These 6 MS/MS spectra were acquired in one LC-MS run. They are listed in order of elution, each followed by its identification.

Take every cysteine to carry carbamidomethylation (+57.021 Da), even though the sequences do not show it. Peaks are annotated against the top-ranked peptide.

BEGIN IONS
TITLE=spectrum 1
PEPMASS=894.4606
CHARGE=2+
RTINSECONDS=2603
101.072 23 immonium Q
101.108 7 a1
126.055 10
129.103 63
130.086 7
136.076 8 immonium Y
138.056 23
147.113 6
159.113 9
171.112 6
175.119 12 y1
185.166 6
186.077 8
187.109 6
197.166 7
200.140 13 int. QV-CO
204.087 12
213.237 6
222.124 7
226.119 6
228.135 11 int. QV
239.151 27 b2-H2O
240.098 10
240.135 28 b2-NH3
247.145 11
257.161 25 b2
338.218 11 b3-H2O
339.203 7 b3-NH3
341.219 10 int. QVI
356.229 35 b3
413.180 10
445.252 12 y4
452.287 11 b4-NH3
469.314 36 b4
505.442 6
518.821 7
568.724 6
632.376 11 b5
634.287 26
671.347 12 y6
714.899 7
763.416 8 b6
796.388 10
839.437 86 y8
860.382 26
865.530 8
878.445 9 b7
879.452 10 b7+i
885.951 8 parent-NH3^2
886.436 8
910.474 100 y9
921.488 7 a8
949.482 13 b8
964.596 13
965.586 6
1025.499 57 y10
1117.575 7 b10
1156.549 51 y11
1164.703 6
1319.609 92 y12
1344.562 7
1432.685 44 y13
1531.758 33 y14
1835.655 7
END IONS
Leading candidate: KQVIYMDAPAPENGVR, probability 0.99
Formula: C78H126N22O24S | Residues the ladder does not order: K1-Q2, P9-A10, P11-E12, N13-V15

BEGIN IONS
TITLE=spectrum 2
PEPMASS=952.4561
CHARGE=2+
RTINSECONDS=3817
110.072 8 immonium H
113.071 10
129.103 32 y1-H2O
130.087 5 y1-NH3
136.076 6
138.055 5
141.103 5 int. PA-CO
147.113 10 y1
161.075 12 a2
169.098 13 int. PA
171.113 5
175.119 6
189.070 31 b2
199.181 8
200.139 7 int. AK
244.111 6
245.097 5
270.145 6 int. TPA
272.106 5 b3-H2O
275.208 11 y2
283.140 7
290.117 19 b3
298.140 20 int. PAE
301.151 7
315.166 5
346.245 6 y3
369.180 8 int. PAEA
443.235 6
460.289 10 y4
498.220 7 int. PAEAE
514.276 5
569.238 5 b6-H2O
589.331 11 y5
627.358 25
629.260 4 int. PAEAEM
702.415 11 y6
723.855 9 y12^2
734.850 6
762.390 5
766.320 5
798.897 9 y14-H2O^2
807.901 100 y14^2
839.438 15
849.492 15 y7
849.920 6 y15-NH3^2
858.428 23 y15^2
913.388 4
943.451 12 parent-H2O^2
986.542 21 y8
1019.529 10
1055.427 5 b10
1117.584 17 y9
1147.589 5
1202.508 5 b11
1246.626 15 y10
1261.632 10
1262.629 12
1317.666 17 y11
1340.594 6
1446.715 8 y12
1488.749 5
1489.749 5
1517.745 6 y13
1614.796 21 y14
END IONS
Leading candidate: GMTPAEAEMHFLENAKK, probability 0.99
Formula: C82H130N22O26S2 | Residues the ladder does not order: G1-M2

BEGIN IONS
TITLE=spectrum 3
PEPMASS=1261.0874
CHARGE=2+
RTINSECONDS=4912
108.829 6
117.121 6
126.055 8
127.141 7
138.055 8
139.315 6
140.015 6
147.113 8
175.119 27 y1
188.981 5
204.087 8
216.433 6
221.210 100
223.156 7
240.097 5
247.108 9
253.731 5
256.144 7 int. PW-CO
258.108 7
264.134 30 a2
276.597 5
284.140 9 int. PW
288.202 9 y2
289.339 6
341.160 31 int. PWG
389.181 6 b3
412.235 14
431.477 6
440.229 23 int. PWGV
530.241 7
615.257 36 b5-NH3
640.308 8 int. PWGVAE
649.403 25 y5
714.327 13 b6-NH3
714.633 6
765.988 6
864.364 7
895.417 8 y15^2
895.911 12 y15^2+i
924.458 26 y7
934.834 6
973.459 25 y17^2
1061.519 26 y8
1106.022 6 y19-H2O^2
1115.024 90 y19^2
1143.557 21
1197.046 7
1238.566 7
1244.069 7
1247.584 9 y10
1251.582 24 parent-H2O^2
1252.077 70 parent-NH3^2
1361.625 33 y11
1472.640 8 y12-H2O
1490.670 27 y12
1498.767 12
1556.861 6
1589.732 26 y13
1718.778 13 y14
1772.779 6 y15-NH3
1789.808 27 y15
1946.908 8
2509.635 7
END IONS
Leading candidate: QYPWGVAEVENGEHCDFTILR picked at isotope +1, probability 0.90
Formula: C112H162N30O35S | Residues the ladder does not order: Q1-Y2, G5-V6, G12-E13, C15-D16, F17-I19

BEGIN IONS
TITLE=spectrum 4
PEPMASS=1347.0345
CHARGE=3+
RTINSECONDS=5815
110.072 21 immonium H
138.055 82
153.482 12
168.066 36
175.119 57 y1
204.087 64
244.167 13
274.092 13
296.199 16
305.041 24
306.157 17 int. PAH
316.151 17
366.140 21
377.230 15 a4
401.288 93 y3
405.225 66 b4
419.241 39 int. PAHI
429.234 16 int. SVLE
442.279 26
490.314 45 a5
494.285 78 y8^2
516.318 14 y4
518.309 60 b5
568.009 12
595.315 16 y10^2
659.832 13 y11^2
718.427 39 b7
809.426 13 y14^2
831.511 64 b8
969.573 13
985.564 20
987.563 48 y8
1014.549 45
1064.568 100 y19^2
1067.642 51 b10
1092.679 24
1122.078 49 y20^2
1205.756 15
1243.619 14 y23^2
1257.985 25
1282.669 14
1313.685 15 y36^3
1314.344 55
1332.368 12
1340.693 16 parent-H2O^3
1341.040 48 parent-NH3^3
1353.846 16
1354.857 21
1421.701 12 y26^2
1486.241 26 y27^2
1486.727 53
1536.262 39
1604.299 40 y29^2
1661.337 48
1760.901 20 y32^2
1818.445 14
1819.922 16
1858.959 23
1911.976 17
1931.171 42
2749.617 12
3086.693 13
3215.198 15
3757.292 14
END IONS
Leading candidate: VPAHISLLHVEQEVAGDDTPALQSVLESDSVREDLLR picked at isotope +1, probability 0.90
Formula: C174H285N49O61 | Residues the ladder does not order: P2-H4, S6-L7, H9-V10, Q12-V14, A15-D17, T19-Q23, S24-L26, S28-D29, S30-E33

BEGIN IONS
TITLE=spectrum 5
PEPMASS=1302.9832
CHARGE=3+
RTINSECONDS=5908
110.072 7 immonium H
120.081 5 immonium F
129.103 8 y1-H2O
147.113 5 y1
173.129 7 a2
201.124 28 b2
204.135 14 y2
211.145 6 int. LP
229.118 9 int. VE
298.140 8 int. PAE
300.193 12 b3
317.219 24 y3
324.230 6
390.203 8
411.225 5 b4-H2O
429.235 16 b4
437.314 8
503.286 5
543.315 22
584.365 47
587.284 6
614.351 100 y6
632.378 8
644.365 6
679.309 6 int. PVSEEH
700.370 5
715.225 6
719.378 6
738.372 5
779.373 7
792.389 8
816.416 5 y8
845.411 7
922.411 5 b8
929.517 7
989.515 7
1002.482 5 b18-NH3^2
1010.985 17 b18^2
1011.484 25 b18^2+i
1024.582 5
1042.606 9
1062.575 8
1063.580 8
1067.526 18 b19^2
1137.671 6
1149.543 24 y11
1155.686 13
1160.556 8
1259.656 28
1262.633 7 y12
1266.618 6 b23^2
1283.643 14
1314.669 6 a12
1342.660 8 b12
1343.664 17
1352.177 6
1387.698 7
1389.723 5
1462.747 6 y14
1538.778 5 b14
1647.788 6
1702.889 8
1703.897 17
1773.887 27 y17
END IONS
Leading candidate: SLVEYSQDVLAHPVSEEHLPDVSLIGEFSDPAELGK, probability 0.90
Formula: C174H268N42O60 | Residues the ladder does not order: S1-L2, Y5-D8, V9-H12, P13-V14, S15-H18, P20-V22, G26-F28, S29-D30, P31-E33

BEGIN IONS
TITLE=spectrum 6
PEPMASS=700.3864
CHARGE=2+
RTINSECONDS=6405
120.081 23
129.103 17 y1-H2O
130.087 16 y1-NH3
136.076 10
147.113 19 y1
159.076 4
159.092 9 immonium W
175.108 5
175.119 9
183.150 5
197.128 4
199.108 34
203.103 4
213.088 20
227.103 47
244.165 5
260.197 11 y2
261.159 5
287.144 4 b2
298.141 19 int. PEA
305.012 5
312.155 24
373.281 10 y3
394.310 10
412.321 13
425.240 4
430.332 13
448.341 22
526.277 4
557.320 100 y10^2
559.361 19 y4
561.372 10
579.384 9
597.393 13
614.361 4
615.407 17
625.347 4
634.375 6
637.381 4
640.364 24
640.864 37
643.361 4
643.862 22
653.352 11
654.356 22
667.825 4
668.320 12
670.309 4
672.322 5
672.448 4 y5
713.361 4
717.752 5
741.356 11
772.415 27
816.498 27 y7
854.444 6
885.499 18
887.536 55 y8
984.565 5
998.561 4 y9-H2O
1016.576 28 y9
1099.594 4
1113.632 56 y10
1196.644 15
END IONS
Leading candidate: [Acetyl]-MLPEAGSLWLLK, probability 0.99
Formula: C66H106N14O17S | Residues the ladder does not order: M1-L2, G6-S7

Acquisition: The biological source of the sample is Homo sapiens. Recorded for this sample: material: kidney tissue; method: LC-MS/MS, Q Exactive HF. The proteins underwent trypsin digestion. The fragments were produced by HCD.